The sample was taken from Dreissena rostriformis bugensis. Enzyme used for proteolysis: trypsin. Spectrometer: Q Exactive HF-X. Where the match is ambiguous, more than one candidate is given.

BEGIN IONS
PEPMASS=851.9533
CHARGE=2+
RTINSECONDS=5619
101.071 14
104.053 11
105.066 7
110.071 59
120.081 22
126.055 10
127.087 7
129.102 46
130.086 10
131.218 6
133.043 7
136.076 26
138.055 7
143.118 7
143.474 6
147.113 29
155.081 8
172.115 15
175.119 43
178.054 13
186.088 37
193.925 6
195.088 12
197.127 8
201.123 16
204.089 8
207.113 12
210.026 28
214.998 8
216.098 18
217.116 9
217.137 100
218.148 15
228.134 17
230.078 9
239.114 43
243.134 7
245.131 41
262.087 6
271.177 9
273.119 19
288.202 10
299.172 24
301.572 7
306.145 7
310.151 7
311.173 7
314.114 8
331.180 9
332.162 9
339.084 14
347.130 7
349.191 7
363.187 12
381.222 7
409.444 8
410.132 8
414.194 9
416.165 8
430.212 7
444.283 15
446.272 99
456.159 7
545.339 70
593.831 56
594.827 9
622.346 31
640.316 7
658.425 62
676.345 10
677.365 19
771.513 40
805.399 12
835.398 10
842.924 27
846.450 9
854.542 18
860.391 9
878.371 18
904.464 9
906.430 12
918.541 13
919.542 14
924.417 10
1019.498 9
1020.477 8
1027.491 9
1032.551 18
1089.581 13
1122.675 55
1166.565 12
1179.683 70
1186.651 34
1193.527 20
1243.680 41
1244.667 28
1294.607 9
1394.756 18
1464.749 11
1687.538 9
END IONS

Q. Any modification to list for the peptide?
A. The answer is yes: oxidation on M9.

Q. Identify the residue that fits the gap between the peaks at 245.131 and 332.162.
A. The distance between the peaks is 87.031, which fits the residue mass of serine (S), 87.032.

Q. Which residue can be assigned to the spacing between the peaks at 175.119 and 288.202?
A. Gap 113.083: leucine or isoleucine (L/I), residue mass 113.084.

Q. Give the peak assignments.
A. 175.12 = y1 +R, 288.20 = y2 +I, 446.27 = y4 +GT, 545.34 = y5 +V, 658.43 = y6 +L, 771.51 = y7 +I, 918.54 = y8 +M[Oxidation], 1186.65 = y11 +PGN, 593.83 = y11^2+, 1243.68 = y12 +G, 622.35 = y12^2+, 245.13 = b2 +MI, 332.16 = b3 +S, 271.18 = y2-NH3, 854.54 = y8-CH4SO, 1179.68 = y12-CH4SO, 677.37 = y13-H2O^2+, 217.14 = a2, 273.12 = SQG internal, 101.07 = imm Q, 104.05 = imm M, 919.54 = y8 M+1

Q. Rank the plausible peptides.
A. MISQGPGNM[Oxidation]ILVGTIR
Probability: 99%
Likely interfering peptide: ANIMEIQVNGGTISEK, 2+, precursor 852.43. Ions: 147.11 = y1, 186.09 = b2, 299.17 = b3, 363.19 = y3, 430.21 = b4, 805.40 = y8